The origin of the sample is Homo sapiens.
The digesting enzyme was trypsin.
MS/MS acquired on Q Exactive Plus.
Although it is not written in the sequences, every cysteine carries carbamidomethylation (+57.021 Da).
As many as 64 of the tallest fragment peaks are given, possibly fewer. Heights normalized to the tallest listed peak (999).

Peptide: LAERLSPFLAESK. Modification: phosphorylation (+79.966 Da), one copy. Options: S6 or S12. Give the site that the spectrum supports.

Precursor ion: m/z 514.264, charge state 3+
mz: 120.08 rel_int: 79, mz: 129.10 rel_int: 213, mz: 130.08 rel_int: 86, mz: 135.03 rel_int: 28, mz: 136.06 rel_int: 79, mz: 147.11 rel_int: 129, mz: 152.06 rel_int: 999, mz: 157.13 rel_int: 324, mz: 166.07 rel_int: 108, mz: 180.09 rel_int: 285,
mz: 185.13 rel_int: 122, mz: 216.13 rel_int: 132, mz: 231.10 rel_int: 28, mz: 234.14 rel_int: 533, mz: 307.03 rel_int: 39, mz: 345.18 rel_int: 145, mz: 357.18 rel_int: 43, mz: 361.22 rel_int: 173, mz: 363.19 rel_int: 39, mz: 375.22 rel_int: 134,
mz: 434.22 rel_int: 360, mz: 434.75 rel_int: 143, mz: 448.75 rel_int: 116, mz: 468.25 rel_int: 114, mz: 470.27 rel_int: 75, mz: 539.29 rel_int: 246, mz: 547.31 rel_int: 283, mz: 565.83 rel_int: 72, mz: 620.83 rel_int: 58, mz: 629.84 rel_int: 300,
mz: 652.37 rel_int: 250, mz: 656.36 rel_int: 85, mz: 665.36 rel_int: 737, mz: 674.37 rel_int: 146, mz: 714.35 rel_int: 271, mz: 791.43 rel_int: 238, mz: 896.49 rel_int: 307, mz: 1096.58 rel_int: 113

Result: site S6, LAERLS(ph)PFLAESK. Supporting ion data: y2 at 234.14, y4 at 434.22 and y5 at 547.31. Fit: S6, not S12.

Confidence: confident, 99%
Fragment assignments: imm(F) at 120.08, y1-H2O at 129.10, y1-NH3 at 130.08, y1 at 147.11, a2 at 157.13, b2 at 185.13, y2-H2O at 216.13, y2 at 234.14, y3-H2O at 345.18, internal-AER at 357.18, y3 at 363.19, b7-H3PO4++ at 375.22, y4 at 434.22, b8-H3PO4++ at 448.75, b4 at 470.27, y5 at 547.31, y11-H3PO4++ at 629.84, b6-H3PO4 at 652.37, y12-H3PO4++ at 665.36, y12++ at 714.35, y7 at 791.43, b8-H3PO4 at 896.49